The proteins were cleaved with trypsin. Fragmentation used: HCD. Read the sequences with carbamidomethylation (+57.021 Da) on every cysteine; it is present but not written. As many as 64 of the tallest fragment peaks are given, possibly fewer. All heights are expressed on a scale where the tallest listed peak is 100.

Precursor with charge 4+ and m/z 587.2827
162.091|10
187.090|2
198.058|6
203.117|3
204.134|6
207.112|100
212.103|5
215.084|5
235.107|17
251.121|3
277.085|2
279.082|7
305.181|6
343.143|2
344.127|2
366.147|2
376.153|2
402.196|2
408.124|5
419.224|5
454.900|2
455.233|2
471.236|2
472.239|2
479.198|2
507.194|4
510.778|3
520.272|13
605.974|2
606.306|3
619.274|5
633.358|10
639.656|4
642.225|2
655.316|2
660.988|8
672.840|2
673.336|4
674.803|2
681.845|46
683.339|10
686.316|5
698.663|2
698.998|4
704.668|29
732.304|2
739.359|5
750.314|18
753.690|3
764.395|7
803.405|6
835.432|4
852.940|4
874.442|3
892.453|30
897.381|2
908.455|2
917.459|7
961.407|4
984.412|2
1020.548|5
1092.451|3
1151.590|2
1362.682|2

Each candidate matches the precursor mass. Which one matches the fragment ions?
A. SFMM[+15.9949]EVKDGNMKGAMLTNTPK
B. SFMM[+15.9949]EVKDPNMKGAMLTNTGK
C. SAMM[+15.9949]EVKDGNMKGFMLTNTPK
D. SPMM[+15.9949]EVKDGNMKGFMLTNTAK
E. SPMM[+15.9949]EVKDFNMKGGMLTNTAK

B; SFMM[+15.9949]EVKDPNMKGAMLTNTGK. b and y ion matches: 14 for A, 25 for B, 1 for C, 1 for D and 6 for E.

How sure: 95%
What each peak is: 204.134 [y2], 207.112 [a2], 212.103 [int. PN], 235.107 [b2], 277.085 [int. M[+15.9949]E], 279.082 [int. MM[+15.9949]], 305.181 [y3], 343.143 [int. PNM], 366.147 [b3], 376.153 [int. M[+15.9949]EV], 402.196 [y4-NH3], 408.124 [int. MM[+15.9949]E], 419.224 [y4], 454.900 [y13+++], 455.233 [y13+++ iso1], 471.236 [int. PNMK], 472.239 [int. EVKD], 507.194 [int. MM[+15.9949]EV], 510.778 [y10++], 520.272 [y5], 633.358 [y6], 642.225 [b5], 660.988 [y18+++], 672.840 [y13-H2O++], 673.336 [y13-NH3++], 681.845 [y13++], 704.668 [y19+++], 739.359 [y14++], 753.690 [y20+++], 764.395 [y7], 803.405 [y15++], 835.432 [y8], 852.940 [y16++], 874.442 [y9-H2O], 892.453 [y9], 908.455 [y17-H2O++], 917.459 [y17++], 984.412 [b8], 1020.548 [y10], 1151.590 [y11], 1362.682 [y13]